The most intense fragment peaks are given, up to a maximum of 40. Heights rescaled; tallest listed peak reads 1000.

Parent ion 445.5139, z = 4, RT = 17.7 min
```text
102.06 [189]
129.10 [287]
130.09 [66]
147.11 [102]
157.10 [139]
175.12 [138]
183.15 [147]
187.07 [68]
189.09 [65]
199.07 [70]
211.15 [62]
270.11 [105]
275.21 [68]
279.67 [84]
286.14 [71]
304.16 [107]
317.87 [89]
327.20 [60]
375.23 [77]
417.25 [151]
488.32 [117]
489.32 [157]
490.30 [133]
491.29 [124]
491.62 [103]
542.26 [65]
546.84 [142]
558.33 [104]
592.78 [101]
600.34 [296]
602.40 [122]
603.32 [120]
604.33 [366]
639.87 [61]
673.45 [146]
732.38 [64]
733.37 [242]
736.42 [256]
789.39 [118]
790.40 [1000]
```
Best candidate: PPLPAHRPLLEGPEKK, probability 90%
Mods: none
Formula: C82H135N23O21
Calculated mass: 1778.0203 Da
Precursor mass error: +3.5 ppm
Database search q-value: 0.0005
Taxon: Acididesulfobacillus acetoxydans
Neutral mass: 1778.026 Da
Peptide ends: one end was not made by the enzyme
Fragment ions:
129.10 → y_1-H2O+
736.42 → y_13++
102.06 → imm(E)
546.84 → b_10++
490.30 → b_9++
491.29 → y_13+++
558.33 → y_5+
147.11 → y_1+
279.67 → y_5++
275.21 → y_2+
130.09 → y_1-NH3+
639.87 → b_12++
327.20 → b_9+++

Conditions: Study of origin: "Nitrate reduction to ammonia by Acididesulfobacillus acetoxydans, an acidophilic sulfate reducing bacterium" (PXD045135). Material from Acididesulfobacillus acetoxydans was analysed. Recorded for this sample: strain: DSM 29876; material: cells; medium: anoxic basal medium with glycerol and yeast extract; time: mid-exponential phase; treatment: nitrate as electron acceptor (20 mM nitrate). Cleavage enzyme: trypsin. The spectra come from Orbitrap Exploris 480, and fragmentation was by HCD.